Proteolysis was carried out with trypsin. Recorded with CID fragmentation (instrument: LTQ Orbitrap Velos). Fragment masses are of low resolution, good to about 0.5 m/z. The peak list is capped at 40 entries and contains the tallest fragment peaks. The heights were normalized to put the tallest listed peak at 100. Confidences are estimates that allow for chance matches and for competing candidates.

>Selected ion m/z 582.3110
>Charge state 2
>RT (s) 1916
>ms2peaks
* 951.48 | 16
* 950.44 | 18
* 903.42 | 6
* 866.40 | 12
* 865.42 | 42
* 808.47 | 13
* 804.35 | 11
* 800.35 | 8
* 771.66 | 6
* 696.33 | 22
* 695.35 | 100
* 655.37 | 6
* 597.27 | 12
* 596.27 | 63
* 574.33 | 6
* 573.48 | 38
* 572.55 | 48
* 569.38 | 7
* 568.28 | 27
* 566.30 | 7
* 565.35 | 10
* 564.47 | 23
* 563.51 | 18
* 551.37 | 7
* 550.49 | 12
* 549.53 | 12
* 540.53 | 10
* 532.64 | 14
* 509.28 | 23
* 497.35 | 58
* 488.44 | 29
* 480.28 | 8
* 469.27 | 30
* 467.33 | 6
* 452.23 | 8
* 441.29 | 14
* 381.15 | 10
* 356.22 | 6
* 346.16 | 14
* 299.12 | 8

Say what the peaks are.
299.12 is b3 | 346.16 is y3 | 356.22 is b4 | 441.29 is a5 | 452.23 is b5-NH3 | 469.27 is b5 | 488.44 is y9-H2O^2 | 497.35 is y9^2 | 509.28 is y4 | 568.28 is b6 | 569.38 is b6 isotope | 596.27 is y5 | 597.27 is y5 isotope | 655.37 is b7 | 695.35 is y6 | 696.33 is y6 isotope | 800.35 is b8-H2O | 808.47 is y7 | 865.42 is y8 | 866.40 is y8 isotope

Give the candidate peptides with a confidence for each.
1. VAQGIVSYGNR 0.99

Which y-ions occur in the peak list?
y3, y4, y5, y6, y7, y8 and y9.

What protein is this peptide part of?
Cathepsin G (LOC100154047, A0A4X1SSZ1), residues 324 to 334; number of other genes with the same peptide: 14.